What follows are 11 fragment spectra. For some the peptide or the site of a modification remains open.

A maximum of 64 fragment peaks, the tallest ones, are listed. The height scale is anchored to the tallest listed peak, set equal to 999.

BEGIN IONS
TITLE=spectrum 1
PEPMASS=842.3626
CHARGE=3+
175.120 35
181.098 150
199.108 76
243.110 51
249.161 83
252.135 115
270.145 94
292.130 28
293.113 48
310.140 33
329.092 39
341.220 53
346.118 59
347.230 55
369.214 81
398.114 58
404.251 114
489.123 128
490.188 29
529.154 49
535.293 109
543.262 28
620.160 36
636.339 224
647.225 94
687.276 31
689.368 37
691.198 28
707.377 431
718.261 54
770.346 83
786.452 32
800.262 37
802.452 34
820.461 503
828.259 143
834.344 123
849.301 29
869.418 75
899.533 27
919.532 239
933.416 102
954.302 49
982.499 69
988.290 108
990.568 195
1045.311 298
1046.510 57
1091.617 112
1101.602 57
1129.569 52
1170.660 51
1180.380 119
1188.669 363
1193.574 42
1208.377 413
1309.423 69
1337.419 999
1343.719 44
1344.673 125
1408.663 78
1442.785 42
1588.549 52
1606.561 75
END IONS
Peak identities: 347.230 = y3 +SLK; 404.251 = y4 +G; 535.293 = y5 +M; 636.339 = y6 +T; 707.377 = y7 +A; 820.461 = y8 +L; 919.532 = y9 +V; 990.568 = y10 +A; 1091.617 = y11 +T; 1188.669 = y12 +P; 329.092 = b3 +C(pyrocam)AN; 489.123 = b4 +C(cam); 620.160 = b5 +M; 691.198 = b6 +A; 828.259 = b7 +H; 988.290 = b8 +C(cam); 1045.311 = b9 +G; 1208.377 = b10 +Y; 1337.419 = b11 +E; 1606.561 = b14 +PTA; 689.368 = y7-H2O; 802.452 = y8-H2O; 1170.660 = y12-H2O; 1588.549 = b14-H2O; 800.262 = a7; 1180.380 = a10; 1309.423 = a11; 181.098 = internal PT-H2O; 199.108 = internal PT; 252.135 = internal PTA-H2O; 270.145 = internal PTA; 293.113 = internal YE; 346.118 = internal ANC(cam); 369.214 = internal PTAV
Candidate sequences:
1. C(pyrocam)ANC(cam)MAHC(cam)GYEPTAVLATMGSLK (prob. 0.70)

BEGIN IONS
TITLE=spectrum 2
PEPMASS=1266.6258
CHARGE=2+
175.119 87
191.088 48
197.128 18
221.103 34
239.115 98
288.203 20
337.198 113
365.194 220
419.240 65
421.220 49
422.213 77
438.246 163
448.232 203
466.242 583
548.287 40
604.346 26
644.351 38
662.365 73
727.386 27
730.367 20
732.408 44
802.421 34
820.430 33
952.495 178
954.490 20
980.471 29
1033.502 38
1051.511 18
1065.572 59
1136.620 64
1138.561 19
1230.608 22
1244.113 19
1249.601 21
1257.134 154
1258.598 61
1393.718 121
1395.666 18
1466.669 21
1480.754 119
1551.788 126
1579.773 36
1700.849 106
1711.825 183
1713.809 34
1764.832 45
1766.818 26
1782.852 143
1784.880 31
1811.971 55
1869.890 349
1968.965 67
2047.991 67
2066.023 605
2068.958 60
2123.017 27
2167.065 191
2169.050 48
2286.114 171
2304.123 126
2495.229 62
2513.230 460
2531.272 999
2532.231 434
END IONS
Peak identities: 175.119 = y1 +R; 288.203 = y2 +I; 419.240 = y3 +M; 548.287 = y4 +E; 732.408 = y6 +AI; 952.495 = y8 +GY; 1065.572 = y9 +I; 1136.620 = y10 +A; 1393.718 = y13 +GAE; 1480.754 = y14 +S; 1551.788 = y15 +A; 1711.825 = y16 +C(cam); 1782.852 = y17 +A; 1869.890 = y18 +S; 1968.965 = y19 +V; 2066.023 = y20 +P; 1033.502 = y20^2; 2167.065 = y21 +T; 2304.123 = y22 +H; 1230.608 = y24^2 +GV; 365.194 = b4; 466.242 = b5 +T; 662.365 = b7 +PV; 820.430 = b9 +SA; 980.471 = b10 +C(cam); 1051.511 = b11 +A; 1466.669 = b16; 1579.773 = b17 +I; 1764.832 = y17-H2O; 2047.991 = y20-H2O; 2286.114 = y22-H2O; 448.232 = b5-H2O; 644.351 = b7-H2O; 802.421 = b9-H2O; 337.198 = a4; 438.246 = a5; 1257.134 = parent-H2O^2; 197.128 = internal PV; 221.103 = internal HT-H2O; 239.115 = internal HT
Candidate sequences:
1. AGVHTPVSAC(cam)ASGAEAIGYAIEMIR with an M+1 precursor (prob. 0.99)
Matched intensity: 64%
Backbone bonds with an ion: 19 of 24

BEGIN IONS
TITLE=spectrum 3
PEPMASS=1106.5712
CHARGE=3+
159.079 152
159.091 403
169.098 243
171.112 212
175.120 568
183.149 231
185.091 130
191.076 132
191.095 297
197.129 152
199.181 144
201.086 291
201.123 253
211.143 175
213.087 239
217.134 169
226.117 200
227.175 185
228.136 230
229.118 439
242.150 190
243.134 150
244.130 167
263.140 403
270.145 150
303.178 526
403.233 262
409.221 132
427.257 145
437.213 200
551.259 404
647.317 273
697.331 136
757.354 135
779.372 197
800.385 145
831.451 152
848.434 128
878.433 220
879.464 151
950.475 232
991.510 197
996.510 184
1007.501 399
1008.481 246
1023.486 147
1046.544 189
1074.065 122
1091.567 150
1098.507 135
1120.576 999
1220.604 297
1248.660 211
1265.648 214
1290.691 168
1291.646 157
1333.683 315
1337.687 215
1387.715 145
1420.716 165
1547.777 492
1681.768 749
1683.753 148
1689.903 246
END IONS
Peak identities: 175.120 = y1 +R; 303.178 = y2 +Q; 647.317 = y5 +QTD; 950.475 = y8 +GFV; 1007.501 = y9 +G; 1120.576 = y10 +I; 1290.691 = y12 +AV; 1547.777 = y14 +QE; 201.086 = b2 +AE; 1291.646 = y24-H2O^2; 1420.716 = y27-NH3^2; 697.331 = b7-H2O; 244.130 = a3; 228.136 = internal IGG; 159.091 = imm W
Candidate sequences:
1. AEAWASVVESDKLPNAVQEAVIGGFVQTDQR with an M+3 precursor (prob. 0.85)
2. AEAWASVVESDKLPN(deam)AVQEAVIGGFVQTDQR with an M+2 precursor (prob. 0.05)
Matched intensity: 33%
Backbone bonds with an ion: 9 of 30

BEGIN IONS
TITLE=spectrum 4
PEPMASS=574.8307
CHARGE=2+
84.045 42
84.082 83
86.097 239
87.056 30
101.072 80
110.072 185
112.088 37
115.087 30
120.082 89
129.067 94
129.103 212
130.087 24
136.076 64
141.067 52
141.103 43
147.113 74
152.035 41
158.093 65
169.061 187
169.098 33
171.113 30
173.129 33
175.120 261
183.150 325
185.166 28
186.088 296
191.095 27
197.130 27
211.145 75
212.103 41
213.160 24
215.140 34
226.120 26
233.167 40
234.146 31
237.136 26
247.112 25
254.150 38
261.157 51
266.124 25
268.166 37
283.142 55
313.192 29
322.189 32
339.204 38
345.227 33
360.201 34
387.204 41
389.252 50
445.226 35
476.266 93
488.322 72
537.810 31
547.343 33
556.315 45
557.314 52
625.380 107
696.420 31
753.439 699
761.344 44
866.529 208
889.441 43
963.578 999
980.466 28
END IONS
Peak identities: 175.120 = y1 +R; 389.252 = y3 +TL; 488.322 = y4 +V; 625.380 = y5 +H; 313.192 = y5^2; 696.420 = y6 +A; 753.439 = y7 +G; 866.529 = y8 +I; 963.578 = y9 +P; 186.088 = b2 +GQ; 283.142 = b3 +P; 537.810 = y10-NH3^2; 169.061 = b2-NH3; 158.093 = a2; 129.067 = internal GA; 171.113 = internal IG; 183.150 = internal PI-CO; 197.130 = internal TL-H2O; 211.145 = internal PI; 215.140 = internal TL; 226.120 = internal QP; 237.136 = internal HV; 266.124 = internal GAH; 268.166 = internal PIG; 339.204 = internal QPI; 476.266 = internal PIGAH; 84.045 = imm Q-NH3; 86.097 = imm L/I; 101.072 = imm Q; 110.072 = imm H; 112.088 = imm R-NH3
Candidate sequences:
1. GQPIGAHVTLR (prob. 0.99)
Matched intensity: 75%
Backbone bonds with an ion: 8 of 10

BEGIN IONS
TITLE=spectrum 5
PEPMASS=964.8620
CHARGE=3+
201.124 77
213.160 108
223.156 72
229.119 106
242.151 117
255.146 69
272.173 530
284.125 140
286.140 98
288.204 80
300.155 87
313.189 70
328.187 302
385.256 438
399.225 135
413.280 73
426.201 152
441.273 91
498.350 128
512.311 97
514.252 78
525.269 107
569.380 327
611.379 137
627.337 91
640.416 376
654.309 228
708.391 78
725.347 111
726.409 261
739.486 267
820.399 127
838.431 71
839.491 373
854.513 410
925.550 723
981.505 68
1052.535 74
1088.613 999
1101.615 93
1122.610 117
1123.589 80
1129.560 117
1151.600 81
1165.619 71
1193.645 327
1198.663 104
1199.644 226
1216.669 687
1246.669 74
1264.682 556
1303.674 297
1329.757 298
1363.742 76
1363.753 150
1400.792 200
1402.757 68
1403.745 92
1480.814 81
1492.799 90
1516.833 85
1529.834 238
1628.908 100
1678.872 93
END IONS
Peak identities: 272.173 = y2 +PR; 385.256 = y3 +L; 569.380 = y5 +AL; 640.416 = y6 +A; 739.486 = y7 +V; 854.513 = y8 +D; 925.550 = y9 +A; 1088.613 = y10 +Y; 1216.669 = y11 +Q; 1329.757 = y12 +L; 1400.792 = y13 +A; 1529.834 = y14 +E; 1628.908 = y15 +V; 213.160 = b2 +LV; 328.187 = b3 +D; 441.273 = b4 +I; 611.379 = b6 +GL; 726.409 = b7 +D; 839.491 = b8 +L; 1122.610 = b11 +PAD; 1193.645 = b12 +A; 1264.682 = b13 +A; 1363.742 = b14 +V; 1492.799 = b15 +E; 255.146 = y2-NH3; 1198.663 = y11-H2O; 1199.644 = y11-NH3; 708.391 = b7-H2O; 1246.669 = b13-H2O; 413.280 = a4; 201.124 = internal DI-CO; 229.119 = internal DI; 242.151 = internal LQ; 284.125 = internal PAD; 286.140 = internal DIG; 300.155 = internal AVE; 313.189 = internal ALQ; 399.225 = internal DIGL; 426.201 = internal PADAA; 525.269 = internal PADAAV
Candidate sequences:
1. LVDIGLDLPADAAVEALQYADVAALLPR (prob. 0.99)
Matched intensity: 79%
Backbone bonds with an ion: 21 of 27

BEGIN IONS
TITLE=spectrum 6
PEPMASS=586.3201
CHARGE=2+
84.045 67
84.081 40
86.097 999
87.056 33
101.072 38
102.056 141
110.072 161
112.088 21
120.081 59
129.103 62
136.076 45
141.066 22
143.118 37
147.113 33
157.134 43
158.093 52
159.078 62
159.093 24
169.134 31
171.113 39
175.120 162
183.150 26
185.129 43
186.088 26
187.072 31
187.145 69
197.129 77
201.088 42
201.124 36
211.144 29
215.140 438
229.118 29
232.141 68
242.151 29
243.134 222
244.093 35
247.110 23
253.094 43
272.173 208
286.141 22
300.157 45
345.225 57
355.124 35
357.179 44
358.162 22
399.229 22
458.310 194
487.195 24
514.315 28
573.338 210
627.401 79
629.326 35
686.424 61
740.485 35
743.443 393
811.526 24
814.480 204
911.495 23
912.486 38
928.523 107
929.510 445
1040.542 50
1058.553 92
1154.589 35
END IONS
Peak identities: 175.120 = y1 +R; 232.141 = y2 +G; 345.225 = y3 +L; 458.310 = y4 +L; 573.338 = y5 +D; 686.424 = y6 +L; 743.443 = y7 +G; 814.480 = y8 +A; 929.510 = y9 +N(deam); 1058.553 = y10 +E; 243.134 = b2 +LE; 358.162 = b3 +N(deam); 158.093 = y1-NH3; 399.229 = y8-NH3^2; 911.495 = y9-H2O; 912.486 = y9-NH3; 1040.542 = y10-H2O; 215.140 = a2; 143.118 = internal GL-CO; 159.078 = internal N(deam)A-CO; 171.113 = internal GL; 187.072 = internal N(deam)A; 201.124 = internal LD-CO; 229.118 = internal LD; 242.151 = internal AGL; 244.093 = internal N(deam)AG; 286.141 = internal GLD; 357.179 = internal N(deam)AGL; 84.045 = imm E-H2O; 86.097 = imm L/I; 102.056 = imm E; 112.088 = imm R-NH3
Candidate sequences:
1. LEN(deam)AGLDLLGR (prob. 0.99)
Matched intensity: 73%
Backbone bonds with an ion: 10 of 10

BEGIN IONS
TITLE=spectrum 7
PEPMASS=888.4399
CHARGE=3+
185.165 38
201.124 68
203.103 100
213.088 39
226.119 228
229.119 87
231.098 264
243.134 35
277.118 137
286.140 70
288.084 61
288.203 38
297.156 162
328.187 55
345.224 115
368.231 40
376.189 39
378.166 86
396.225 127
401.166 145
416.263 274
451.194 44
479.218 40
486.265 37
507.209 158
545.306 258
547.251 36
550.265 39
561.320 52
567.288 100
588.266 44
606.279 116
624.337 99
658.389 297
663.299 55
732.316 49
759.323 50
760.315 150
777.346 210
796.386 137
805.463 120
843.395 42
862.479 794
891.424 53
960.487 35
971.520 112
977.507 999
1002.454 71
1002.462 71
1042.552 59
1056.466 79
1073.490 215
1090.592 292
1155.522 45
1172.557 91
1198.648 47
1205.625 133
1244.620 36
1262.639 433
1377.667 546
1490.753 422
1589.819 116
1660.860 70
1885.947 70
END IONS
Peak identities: 288.203 = y2 +IR; 345.224 = y3 +G; 416.263 = y4 +A; 545.306 = y5 +E; 658.389 = y6 +L; 805.463 = y7 +F; 862.479 = y8 +G; 977.507 = y9 +D; 1090.592 = y10 +I; 1205.625 = y11 +D; 1262.639 = y12 +G; 1377.667 = y13 +D; 1490.753 = y14 +L; 1589.819 = y15 +V; 1660.860 = y16 +A; 231.098 = b2 +TE; 378.166 = b3 +F; 507.209 = b4 +E; 606.279 = b5 +V; 663.299 = b6 +G; 777.346 = b7 +N; 1002.454 = b9 +PQ; 1073.490 = b10 +A; 1172.557 = b11 +V; 960.487 = y9-NH3; 1244.620 = y12-H2O; 213.088 = b2-H2O; 588.266 = b5-H2O; 760.315 = b7-NH3; 1056.466 = b10-NH3; 203.103 = a2; 201.124 = internal EV-CO; 226.119 = internal PQ; 229.119 = internal EV; 243.134 = internal LE; 277.118 = internal EF; 286.140 = internal EVG; 288.084 = internal DGD; 297.156 = internal PQA; 328.187 = internal VLD; 376.189 = internal FEV; 396.225 = internal PQAV; 401.166 = internal LDGD; 624.337 = internal PQAVLD
Candidate sequences:
1. TEFEVGNPQAVLDGDIDGFLEAGIR with an M+1 precursor (prob. 0.99)
Matched intensity: 87%
Backbone bonds with an ion: 21 of 24

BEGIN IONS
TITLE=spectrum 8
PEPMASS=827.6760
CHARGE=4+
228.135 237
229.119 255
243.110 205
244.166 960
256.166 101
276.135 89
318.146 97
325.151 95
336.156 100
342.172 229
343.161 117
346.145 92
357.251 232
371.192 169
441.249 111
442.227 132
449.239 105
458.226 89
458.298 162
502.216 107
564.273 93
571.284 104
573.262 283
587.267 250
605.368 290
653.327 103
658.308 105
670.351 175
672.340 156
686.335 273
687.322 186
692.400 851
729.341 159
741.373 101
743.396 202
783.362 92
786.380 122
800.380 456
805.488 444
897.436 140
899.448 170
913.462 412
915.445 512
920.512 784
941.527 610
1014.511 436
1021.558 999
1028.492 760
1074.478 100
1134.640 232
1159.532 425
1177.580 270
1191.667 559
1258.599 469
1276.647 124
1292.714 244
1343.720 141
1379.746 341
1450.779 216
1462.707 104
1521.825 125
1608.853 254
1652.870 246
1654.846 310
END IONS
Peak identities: 244.166 = y2 +PK; 357.251 = y3 +L; 458.298 = y4 +T; 605.368 = y5 +F; 692.400 = y6 +S; 805.488 = y7 +I; 920.512 = y8 +D; 1021.558 = y9 +T; 1134.640 = y10 +L; 1191.667 = y11 +G; 1292.714 = y12 +T; 1379.746 = y13 +S; 1450.779 = y14 +A; 1521.825 = y15 +A; 1608.853 = y16 +S; 256.166 = b3 +AIA; 371.192 = b4 +D; 458.226 = b5 +S; 587.267 = b6 +E; 686.335 = b7 +V; 800.380 = b8 +N; 913.462 = b9 +I; 1028.492 = b10 +D; 1159.532 = b11 +M; 1258.599 = b12 +V; 783.362 = b8-NH3; 228.135 = internal NI; 229.119 = internal EV; 243.110 = internal QN; 318.146 = internal SFT-H2O; 325.151 = internal EVN-H2O; 336.156 = internal SFT; 343.161 = internal EVN; 346.145 = internal DMV; 441.249 = internal VVQN; 442.227 = internal VNID; 449.239 = internal ISFT
Candidate sequences:
1. AIADSEVNIDMVVQNVSAASTGLTDISFTLPK with an M+1 precursor (prob. 0.98)
Matched intensity: 69%
Backbone bonds with an ion: 25 of 31

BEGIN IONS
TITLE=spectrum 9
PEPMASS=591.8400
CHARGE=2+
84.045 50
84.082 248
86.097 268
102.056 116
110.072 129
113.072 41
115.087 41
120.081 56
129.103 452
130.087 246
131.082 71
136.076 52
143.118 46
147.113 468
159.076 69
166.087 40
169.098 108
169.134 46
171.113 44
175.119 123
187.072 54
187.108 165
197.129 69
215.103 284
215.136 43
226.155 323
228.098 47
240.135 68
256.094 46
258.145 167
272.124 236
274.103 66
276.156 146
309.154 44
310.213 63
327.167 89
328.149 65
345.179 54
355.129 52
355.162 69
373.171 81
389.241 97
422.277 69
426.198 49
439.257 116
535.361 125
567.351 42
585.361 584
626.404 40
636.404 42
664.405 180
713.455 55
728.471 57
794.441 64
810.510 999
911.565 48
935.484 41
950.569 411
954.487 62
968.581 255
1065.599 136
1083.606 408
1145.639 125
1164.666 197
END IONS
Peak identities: 147.113 = y1 +K; 276.156 = y2 +E; 389.241 = y3 +L; 585.361 = y5 +PV; 713.455 = y6 +K; 810.510 = y7 +P; 911.565 = y8 +T; 968.581 = y9 +G; 1083.606 = y10 +D; 215.103 = b2 +VD; 272.124 = b3 +G; 373.171 = b4 +T; 794.441 = b8; 129.103 = y1-H2O; 130.087 = y1-NH3; 258.145 = y2-H2O; 567.351 = y5-H2O; 950.569 = y9-H2O; 1065.599 = y10-H2O; 355.162 = b4-H2O; 187.108 = a2; 345.179 = a4; 131.082 = internal GT-CO; 159.076 = internal GT; 169.134 = internal PV-CO; 197.129 = internal PV; 226.155 = internal PK; 256.094 = internal DGT-H2O; 274.103 = internal DGT; 310.213 = internal PVL; 422.277 = internal PKPV; 439.257 = internal PVLE; 535.361 = internal PKPVL; 664.405 = internal PKPVLE; 84.045 = imm E-H2O; 84.082 = imm K-NH3; 86.097 = imm L/I; 102.056 = imm E
Candidate sequences:
1. VDGTPKPVLEK (prob. 0.99)
Matched intensity: 81%
Backbone bonds with an ion: 9 of 10

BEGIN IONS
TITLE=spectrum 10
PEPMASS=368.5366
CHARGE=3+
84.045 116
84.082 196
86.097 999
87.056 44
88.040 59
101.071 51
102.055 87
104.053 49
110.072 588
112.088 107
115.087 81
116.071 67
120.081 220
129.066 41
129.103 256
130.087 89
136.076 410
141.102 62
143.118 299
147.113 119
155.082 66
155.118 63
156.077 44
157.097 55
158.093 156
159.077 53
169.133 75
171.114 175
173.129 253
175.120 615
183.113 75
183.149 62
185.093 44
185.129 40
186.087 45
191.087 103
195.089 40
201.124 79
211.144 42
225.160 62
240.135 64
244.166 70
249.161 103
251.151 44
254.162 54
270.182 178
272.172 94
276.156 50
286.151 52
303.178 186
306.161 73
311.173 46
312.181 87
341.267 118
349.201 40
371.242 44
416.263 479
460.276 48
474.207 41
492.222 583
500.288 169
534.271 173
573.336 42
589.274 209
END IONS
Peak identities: 175.120 = y1 +R; 303.178 = y3 +GA; 416.263 = y4 +L; 492.222 = b4; 589.274 = b5 +P; 158.093 = y1-NH3; 286.151 = y3-NH3; 474.207 = b4-H2O; 349.201 = a3; 101.071 = internal GA-CO; 129.066 = internal GA; 143.118 = internal LG-CO; 171.114 = internal LG; 270.182 = internal VLG; 86.097 = imm L/I; 88.040 = imm D; 112.088 = imm R-NH3; 136.076 = imm Y
Candidate sequences:
1. RGYDPVLGAR (prob. 0.99)
Matched intensity: 51%
Backbone bonds with an ion: 5 of 9

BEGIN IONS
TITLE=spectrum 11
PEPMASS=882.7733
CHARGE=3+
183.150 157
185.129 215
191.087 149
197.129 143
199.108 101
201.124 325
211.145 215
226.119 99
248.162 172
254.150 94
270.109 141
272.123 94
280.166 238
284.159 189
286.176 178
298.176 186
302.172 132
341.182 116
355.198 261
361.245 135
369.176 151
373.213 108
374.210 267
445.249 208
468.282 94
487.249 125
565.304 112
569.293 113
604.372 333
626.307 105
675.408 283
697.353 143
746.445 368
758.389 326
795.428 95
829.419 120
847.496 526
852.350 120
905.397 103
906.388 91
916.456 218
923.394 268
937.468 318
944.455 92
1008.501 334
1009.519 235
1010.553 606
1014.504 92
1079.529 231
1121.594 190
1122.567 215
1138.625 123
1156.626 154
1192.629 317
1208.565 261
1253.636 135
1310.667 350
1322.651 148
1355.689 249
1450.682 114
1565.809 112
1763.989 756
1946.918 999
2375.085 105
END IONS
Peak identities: 248.162 = y2 +TK; 361.245 = y3 +I; 604.372 = y6 +GSV; 675.408 = y7 +A; 746.445 = y8 +A; 847.496 = y9 +T; 1010.553 = y10 +Y; 1138.625 = y12 +GA; 1253.636 = y13 +D; 1310.667 = y14 +G; 852.350 = b8; 923.394 = b9 +A; 1121.594 = y12-NH3; 905.397 = b9-H2O; 284.159 = internal VAP(ox)
Candidate sequences:
1. TGSDNMFVAP(ox)VTVGDGAYTAAGSVITK with an M+1 precursor (prob. 0.85)
Matched intensity: 28%
Backbone bonds with an ion: 12 of 26

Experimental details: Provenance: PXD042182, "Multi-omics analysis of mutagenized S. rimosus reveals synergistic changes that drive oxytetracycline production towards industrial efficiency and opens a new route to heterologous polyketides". Species sampled: Streptomyces rimosus subsp. rimosus. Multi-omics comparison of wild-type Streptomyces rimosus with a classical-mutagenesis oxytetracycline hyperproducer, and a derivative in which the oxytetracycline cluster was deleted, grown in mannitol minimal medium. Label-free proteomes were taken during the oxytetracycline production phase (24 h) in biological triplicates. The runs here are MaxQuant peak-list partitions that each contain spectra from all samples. Proteolysis: trypsin. Which instrument? Q Exactive HF. Fragment peaks have been charge-reduced to 1+ wherever their charge could be determined.